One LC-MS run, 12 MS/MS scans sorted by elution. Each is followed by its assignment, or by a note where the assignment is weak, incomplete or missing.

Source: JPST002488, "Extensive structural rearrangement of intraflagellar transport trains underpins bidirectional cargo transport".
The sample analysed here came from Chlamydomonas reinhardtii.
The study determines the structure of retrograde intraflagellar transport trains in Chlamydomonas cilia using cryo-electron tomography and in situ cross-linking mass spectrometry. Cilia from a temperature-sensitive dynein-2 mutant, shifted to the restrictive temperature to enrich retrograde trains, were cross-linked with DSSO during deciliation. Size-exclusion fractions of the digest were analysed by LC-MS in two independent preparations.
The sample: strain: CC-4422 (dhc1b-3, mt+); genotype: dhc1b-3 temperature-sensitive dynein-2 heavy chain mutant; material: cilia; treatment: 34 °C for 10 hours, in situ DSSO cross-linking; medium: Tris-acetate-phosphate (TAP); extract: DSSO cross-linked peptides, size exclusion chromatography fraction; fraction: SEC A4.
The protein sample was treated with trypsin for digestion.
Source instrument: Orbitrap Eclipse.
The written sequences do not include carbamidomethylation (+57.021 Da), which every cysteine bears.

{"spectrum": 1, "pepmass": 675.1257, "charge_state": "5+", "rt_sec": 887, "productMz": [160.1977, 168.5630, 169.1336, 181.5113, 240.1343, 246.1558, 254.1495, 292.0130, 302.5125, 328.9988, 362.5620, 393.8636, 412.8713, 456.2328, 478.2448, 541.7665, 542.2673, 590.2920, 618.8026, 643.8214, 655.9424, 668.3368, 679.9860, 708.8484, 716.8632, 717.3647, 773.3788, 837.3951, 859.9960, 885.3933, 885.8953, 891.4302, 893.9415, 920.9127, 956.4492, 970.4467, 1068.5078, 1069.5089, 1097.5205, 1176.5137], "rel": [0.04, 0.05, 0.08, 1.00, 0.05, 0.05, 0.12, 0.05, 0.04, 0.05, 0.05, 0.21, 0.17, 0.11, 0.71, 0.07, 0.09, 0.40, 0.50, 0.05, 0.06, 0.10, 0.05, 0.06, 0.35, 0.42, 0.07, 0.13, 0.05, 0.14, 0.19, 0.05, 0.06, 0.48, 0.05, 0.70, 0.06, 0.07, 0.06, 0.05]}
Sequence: [Gln->pyro-Glu]-QQQPHASGPMPYAHAGGAAVPVGPGGGPGPHHGGPR [60%]
Observed mass: 3370.592 Da
Fragment assignments:
- y16+++, 478.2448
- b20++, 970.4467
- y14++, 618.8026
- b19++, 920.9127
- y16++ 13C, 717.3647
- y13++, 590.2920
- y16++, 716.8632
- y13+++, 393.8636
- b18++ 13C, 885.8953
- y14+++, 412.8713
- b18++, 885.3933
- PVG internal, 254.1495
- y9++, 456.2328
- y15++, 668.3368
- y12++, 541.7665
- b22++, 1068.5078

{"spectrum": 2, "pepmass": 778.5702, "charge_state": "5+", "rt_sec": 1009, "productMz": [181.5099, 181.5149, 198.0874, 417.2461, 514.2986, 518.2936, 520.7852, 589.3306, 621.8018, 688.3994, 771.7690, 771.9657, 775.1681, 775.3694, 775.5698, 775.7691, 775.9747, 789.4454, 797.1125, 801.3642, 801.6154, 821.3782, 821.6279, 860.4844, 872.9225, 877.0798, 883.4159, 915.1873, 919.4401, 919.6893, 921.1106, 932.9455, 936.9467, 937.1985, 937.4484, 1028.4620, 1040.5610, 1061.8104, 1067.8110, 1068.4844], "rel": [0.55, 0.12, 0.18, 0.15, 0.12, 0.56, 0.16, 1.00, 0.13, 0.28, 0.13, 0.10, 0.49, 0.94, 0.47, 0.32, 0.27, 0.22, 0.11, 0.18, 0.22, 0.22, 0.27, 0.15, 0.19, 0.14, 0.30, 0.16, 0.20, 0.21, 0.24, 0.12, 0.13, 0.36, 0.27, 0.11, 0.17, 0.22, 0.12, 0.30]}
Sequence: GSAGEDGVKADAALEDADVDDDKDKPASAGSAATVATLER [60%]
Observed mass: 3887.815 Da
Fragment assignments:
- y5, 589.3306
- parent-NH3^5 13C, 775.3694
- y4, 518.2936
- parent-NH3^5, 775.1681
- parent-NH3^5 13C2, 775.5698
- parent-NH3^5 13C3, 775.7691
- y6, 688.3994
- y7, 789.4454
- b3-H2O, 198.0874
- y8, 860.4844
- y3, 417.2461
- b14++, 621.8018
- b34+++, 1067.8110

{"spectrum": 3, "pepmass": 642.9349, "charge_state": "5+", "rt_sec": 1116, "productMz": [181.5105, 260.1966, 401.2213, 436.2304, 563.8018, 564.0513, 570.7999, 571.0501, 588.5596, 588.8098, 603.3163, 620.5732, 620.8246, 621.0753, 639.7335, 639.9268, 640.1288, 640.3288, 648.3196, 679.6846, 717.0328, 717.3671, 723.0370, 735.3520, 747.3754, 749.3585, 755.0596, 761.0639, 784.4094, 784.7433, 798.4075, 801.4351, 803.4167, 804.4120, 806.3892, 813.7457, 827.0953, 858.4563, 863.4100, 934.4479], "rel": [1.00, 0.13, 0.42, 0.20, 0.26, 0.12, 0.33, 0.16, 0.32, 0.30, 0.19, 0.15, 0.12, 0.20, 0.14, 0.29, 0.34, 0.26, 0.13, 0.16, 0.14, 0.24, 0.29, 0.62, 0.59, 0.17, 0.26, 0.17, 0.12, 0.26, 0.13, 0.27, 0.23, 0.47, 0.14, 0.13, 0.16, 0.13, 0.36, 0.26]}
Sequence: RGYAATEPNKPLSPFTHSVGELGPSEIDIK [60%]
Observed mass: 3209.638 Da
Fragment assignments:
- b21+++, 747.3754
- y7++, 401.2213
- y7, 801.4351
- parent++++, 803.4167
- b7, 749.3585
- y2, 260.1966
- y8, 858.4563
- y7-NH3, 784.4094
Apparently also in the isolation window: HGGALPELSLYKDVVHPEHSLAGASDGDTLK [z=5] - b5 436.2304, y6 648.3196, y7 735.3520, y8 806.3892, y9 863.4100, y10 934.4479

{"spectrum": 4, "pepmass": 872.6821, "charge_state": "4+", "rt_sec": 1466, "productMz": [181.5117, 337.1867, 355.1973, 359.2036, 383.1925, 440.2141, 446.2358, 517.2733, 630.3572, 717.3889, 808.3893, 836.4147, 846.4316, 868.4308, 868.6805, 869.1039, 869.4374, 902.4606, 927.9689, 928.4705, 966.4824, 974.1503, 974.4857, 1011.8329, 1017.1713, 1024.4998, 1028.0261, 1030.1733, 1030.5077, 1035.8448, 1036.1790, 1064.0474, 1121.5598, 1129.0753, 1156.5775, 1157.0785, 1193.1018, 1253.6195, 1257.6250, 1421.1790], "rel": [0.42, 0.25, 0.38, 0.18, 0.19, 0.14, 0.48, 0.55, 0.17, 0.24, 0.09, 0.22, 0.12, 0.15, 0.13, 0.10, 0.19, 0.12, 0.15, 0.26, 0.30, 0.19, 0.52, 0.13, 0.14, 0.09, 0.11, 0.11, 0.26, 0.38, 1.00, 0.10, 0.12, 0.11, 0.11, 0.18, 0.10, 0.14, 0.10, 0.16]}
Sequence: [Gln->pyro-Glu]-QGTIGQDTVVGHADASLAARPGGLQEEESLASPSR [90%]
Chemical formula: C145H235N45O55
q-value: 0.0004
Observed mass: 3486.699 Da
Fragment assignments:
- y31+++ 13C, 1036.1790
- y5, 517.2733
- y29+++ 13C, 974.4857
- y4, 446.2358
- y31+++, 1035.8448
- a4, 355.1973
- b20++, 966.4824
- y18++ 13C, 928.4705
- y7, 717.3889
- b4, 383.1925
- y26+++ 13C, 869.4374
- y29+++, 974.1503
- y23++ 13C, 1157.0785
- y3, 359.2036
- y6, 630.3572
- b29-NH3++, 1421.1790
- parent-NH3++++, 868.4308
- y18++, 927.9689
- y25++, 1253.6195
- b5, 440.2141
- parent-NH3++++ 13C, 868.6805
- y8, 846.4316
- y20++, 1028.0261
- y23++, 1156.5775
- y26+++, 869.1039
- b17-H2O++, 808.3893

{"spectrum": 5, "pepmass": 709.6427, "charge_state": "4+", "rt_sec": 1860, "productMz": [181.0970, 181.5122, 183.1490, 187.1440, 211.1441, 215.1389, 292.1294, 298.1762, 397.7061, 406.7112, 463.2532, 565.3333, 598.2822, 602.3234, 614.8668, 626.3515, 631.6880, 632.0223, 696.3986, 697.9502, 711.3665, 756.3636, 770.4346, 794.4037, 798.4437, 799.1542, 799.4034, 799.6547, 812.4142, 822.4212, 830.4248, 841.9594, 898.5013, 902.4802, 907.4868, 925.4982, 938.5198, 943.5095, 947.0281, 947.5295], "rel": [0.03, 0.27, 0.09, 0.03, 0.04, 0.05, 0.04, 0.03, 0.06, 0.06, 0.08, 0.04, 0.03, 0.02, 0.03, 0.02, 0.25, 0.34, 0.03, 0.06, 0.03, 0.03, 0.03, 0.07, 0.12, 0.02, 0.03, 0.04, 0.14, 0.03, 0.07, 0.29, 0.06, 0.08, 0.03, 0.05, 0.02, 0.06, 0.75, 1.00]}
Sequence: LTAEGGVTTIPISGFYVGPRPPTHLVR [90%]
Chemical formula: C130H207N35O36
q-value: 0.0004
Observed mass: 2834.542 Da
Fragment assignments:
- y17++ 13C, 947.5295
- y17++, 947.0281
- y17+++ 13C, 632.0223
- y15++, 841.9594
- y17+++, 631.6880
- b9-H2O, 812.4142
- y14++, 798.4437
- IP-CO internal, 183.1490
- b9, 830.4248
- y16++, 898.5013
- b10, 943.5095
- b2, 215.1389
- b10-H2O, 925.4982
- IP internal, 211.1441
- SGF internal, 292.1294
- y10++, 565.3333
- y12++, 696.3986
- y11++, 614.8668
- PIS internal, 298.1762
- a2, 187.1440
- b8-H2O, 711.3665
- y17-NH3++, 938.5198

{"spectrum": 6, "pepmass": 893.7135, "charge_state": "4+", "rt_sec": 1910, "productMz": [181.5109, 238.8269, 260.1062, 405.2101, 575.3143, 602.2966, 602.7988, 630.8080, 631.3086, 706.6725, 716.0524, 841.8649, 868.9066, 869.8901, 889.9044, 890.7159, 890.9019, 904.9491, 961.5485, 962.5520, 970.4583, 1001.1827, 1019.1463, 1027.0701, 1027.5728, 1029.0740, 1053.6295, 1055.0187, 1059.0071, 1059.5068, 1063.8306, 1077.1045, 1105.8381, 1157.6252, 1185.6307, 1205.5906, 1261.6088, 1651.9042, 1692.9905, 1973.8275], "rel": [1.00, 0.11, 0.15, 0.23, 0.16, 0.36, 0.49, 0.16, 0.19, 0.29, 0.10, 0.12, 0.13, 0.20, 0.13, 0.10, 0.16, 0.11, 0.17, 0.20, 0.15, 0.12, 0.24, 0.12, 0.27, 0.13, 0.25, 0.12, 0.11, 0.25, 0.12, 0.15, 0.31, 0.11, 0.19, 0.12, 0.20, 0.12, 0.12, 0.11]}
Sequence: VSKELLAAQLPAASKDSLVMVCGPPGM[Oxidation]MVAVSGNK [30%]; or VSKELLAAQLPAASKDSLVMVCGPPGMM[Oxidation]VAVSGNK [25%]
Observed mass: 3570.825 Da
Fragment assignments, assuming the first:
- y12++ 13C, 602.7988
- y12++, 602.2966
- b20++ 13C, 1027.5728
- b10, 1053.6295
- y4, 405.2101
- y13++ 13C, 631.3086
- b19++, 961.5485
- y6, 575.3143
- y13++, 630.8080
- b20++, 1027.0701

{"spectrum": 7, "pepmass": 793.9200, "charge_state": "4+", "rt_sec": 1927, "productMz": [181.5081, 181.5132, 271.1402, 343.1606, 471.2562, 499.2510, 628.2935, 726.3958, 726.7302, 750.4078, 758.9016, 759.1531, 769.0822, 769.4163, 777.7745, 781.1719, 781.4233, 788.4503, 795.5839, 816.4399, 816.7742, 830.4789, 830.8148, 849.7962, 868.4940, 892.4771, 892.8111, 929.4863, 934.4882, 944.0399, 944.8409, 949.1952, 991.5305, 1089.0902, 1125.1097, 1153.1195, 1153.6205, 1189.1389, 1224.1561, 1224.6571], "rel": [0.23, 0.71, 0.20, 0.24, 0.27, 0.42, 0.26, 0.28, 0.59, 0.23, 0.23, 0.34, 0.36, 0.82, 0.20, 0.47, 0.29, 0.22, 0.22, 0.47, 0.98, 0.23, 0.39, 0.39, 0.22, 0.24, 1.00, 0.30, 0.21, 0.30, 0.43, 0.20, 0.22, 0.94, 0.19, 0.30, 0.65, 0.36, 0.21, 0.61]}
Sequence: AAAEGVEVAAGAPVLLVHCATQKPLCLEAAR [60%]
Observed mass: 3171.651 Da
Fragment assignments:
- b6, 499.2510
- y8, 929.4863
- a6, 471.2562
- b7, 628.2935
- b4, 343.1606

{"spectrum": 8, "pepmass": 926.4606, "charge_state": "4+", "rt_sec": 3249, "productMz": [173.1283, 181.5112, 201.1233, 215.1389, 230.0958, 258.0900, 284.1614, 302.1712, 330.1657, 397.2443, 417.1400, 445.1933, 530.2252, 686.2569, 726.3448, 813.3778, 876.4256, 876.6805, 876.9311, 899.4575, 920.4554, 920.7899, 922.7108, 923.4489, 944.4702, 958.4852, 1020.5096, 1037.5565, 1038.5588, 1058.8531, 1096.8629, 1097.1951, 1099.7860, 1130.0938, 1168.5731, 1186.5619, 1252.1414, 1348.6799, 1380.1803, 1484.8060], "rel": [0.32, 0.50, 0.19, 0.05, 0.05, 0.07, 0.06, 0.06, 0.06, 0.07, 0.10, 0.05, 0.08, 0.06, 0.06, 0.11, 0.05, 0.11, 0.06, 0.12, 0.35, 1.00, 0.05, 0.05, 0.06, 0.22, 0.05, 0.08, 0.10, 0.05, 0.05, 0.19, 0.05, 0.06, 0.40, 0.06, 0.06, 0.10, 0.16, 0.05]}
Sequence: TVTIDDWIPCGADGQPM[Oxidation]FAKPKGDEAWVVLLEK [60%]
Observed mass: 3701.813 Da
Fragment assignments:
- y25+++ 13C, 920.7899
- y25+++, 920.4554
- a2, 173.1283
- b2, 201.1233
- y25++, 1380.1803
- b7-H2O, 813.3778
- y31++++ 13C, 876.6805
- DDW internal, 417.1400
- y18++, 1037.5565
- IDDW internal, 530.2252
- b4-H2O, 397.2443
- TID internal, 330.1657
- b3, 302.1712
- y31++++ 13C2, 876.9311
- b3-H2O, 284.1614
- y20++, 1130.0938
- b8, 944.4702
- y31++++, 876.4256
- y29+++, 1096.8629
- TIDD internal, 445.1933

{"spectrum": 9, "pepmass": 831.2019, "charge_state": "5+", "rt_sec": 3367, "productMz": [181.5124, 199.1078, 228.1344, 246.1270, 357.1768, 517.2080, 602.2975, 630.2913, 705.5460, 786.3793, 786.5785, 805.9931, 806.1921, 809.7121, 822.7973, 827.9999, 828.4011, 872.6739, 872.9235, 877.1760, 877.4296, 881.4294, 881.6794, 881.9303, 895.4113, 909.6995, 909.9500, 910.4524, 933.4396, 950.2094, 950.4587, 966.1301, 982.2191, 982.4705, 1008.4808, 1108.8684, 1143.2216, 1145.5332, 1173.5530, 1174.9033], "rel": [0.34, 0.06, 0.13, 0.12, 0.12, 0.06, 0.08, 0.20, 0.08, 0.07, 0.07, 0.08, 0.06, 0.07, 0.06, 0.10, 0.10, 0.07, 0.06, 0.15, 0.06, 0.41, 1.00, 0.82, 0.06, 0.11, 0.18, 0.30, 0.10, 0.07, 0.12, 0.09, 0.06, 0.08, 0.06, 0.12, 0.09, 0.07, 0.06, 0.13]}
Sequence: AGVECLPTTTVQVLEQHSDEVWHIAFSHDGSMLATASK [60%]
Observed mass: 4150.973 Da
Fragment assignments:
- b6, 630.2913
- b3, 228.1344
- y32+++, 1174.9033
- b4, 357.1768
- y30+++, 1108.8684
- a6, 602.2975
- y27+++, 1008.4808
- b5, 517.2080

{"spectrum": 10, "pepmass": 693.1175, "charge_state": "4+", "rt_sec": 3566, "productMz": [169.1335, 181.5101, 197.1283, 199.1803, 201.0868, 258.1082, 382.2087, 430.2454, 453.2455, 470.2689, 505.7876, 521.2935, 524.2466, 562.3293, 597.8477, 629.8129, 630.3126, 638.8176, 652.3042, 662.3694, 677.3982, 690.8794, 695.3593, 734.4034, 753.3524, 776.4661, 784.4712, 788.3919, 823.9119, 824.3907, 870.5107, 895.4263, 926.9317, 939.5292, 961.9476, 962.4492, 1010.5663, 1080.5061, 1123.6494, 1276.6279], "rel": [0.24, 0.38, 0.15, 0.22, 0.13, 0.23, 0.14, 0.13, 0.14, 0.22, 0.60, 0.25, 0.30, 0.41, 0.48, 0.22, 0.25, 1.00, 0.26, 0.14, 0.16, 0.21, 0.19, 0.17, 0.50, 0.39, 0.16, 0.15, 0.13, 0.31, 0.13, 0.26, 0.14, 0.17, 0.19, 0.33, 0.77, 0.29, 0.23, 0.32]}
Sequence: VPIPAAQVYAIAEGLPVGQAATQYEGR [95%]; or PVIPAAQVYAIAEGLPVGQAATQYEGR [5%]
Chemical formula: C125H197N33O38
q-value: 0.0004
Observed mass: 2768.441 Da
Fragment assignments, assuming the first:
- y12++, 638.8176
- b10, 1010.5663
- y6, 753.3524
- b8, 776.4661
- y12, 1276.6279
- y7, 824.3907
- y4, 524.2466
- y10, 1080.5061
- y8, 895.4263
- y5, 652.3042
- y12-H2O++ 13C, 630.3126
- a2, 169.1335
- b11, 1123.6494
- AEG internal, 258.1082
- y12-H2O++, 629.8129
- y13++, 695.3593
- b9, 939.5292
- b7, 677.3982
- b2, 197.1283
- y15++, 788.3919
- PVGQ internal, 382.2087
- PVGQA internal, 453.2455
- y16++, 823.9119
- AE internal, 201.0868

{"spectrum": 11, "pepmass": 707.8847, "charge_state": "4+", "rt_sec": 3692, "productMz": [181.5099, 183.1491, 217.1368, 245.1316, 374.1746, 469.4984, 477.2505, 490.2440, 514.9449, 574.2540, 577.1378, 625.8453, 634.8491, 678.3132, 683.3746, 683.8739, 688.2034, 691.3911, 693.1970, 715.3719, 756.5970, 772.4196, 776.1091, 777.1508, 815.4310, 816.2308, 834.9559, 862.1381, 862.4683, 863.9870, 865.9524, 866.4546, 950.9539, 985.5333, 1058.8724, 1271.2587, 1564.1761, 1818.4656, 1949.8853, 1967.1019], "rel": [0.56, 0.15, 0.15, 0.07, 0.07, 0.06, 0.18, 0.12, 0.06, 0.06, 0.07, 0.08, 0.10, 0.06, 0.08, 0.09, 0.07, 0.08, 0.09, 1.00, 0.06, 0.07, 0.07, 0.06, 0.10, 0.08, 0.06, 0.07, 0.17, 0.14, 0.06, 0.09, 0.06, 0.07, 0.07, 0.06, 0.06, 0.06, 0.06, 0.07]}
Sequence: MLEEAIKAVLTSLPLVQDLHHPAM[Oxidation]R [90%]
Chemical formula: C125H210N34O36S2
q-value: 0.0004
Observed mass: 2827.510 Da
Fragment assignments:
- y12++, 715.3719
- y12+++, 477.2505
- y23+++ 13C, 862.4683
- a2, 217.1368
- y4, 490.2440
- b7, 815.4310
- b12-H2O++, 634.8491
- y12-CH4SO++ 13C, 683.8739
- y15++ 13C, 866.4546
- y12-CH4SO++, 683.3746
- b13-H2O++, 691.3911
- b9, 985.5333
- y23+++, 862.1381
- b2, 245.1316
- y21+++, 776.1091
- b3, 374.1746
- y15++, 865.9524
- y13+++, 514.9449
- b5, 574.2540

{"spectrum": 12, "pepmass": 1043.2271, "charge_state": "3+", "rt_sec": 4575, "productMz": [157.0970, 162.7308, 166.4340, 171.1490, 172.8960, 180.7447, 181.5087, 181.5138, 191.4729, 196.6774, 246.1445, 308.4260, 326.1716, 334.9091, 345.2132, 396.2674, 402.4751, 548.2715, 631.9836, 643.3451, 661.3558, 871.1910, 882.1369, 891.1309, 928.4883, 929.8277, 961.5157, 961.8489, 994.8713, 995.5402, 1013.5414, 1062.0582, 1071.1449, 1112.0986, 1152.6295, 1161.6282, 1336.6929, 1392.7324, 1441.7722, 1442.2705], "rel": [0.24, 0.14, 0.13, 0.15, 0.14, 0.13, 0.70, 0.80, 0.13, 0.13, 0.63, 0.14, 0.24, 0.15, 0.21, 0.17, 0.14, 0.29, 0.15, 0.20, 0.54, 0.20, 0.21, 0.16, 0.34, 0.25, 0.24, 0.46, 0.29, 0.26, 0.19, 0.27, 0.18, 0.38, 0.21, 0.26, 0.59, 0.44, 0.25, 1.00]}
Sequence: LTEFGIPVDELGFRPLVTNTSTGPAGLVVGA [60%]
Observed mass: 3126.659 Da
Fragment assignments:
- y3, 246.1445
- b6, 661.3558
- b5, 548.2715
- b28++, 1441.7722
- b3-H2O, 326.1716
- y4, 345.2132
- b6-H2O, 643.3451